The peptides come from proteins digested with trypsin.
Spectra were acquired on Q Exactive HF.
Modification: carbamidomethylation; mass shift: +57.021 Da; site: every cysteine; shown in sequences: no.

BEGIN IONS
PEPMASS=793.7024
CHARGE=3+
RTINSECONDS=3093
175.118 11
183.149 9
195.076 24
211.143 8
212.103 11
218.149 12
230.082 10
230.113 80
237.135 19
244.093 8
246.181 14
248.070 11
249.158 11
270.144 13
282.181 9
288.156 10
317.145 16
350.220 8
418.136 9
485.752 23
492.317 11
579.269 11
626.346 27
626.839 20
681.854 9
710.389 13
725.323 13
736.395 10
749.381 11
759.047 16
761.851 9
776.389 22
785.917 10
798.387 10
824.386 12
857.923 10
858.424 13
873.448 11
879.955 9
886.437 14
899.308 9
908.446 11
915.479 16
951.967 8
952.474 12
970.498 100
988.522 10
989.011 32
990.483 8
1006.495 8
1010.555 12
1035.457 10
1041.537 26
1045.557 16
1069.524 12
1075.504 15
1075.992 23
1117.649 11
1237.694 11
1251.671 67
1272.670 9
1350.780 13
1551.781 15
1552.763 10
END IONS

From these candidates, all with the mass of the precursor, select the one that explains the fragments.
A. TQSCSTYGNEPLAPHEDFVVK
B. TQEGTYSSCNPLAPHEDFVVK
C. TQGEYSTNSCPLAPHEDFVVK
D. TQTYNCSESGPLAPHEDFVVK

A

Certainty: very strong, 99%
Ions assigned: 246.181 -> y2, 492.317 -> y4, 736.395 -> y6, 873.448 -> y7, 970.498 -> y8, 485.752 -> y8 2+, 1041.537 -> y9, 1251.671 -> y11, 626.346 -> y11 2+, 1551.781 -> y14, 776.389 -> y14 2+, 857.923 -> y15 2+, 908.446 -> y16 2+, 951.967 -> y17 2+, 1075.504 -> y19 2+, 230.113 -> b2, 317.145 -> b3, 681.854 -> y12-H2O 2+, 212.103 -> b2-H2O, 183.149 -> int PL-CO, 211.143 -> int PL, 244.093 -> int NE, 248.070 -> int SC, 282.181 -> int PLA, 725.323 -> int PHEDFV, 858.424 -> y15 2+ iso1, 952.474 -> y17 2+ iso1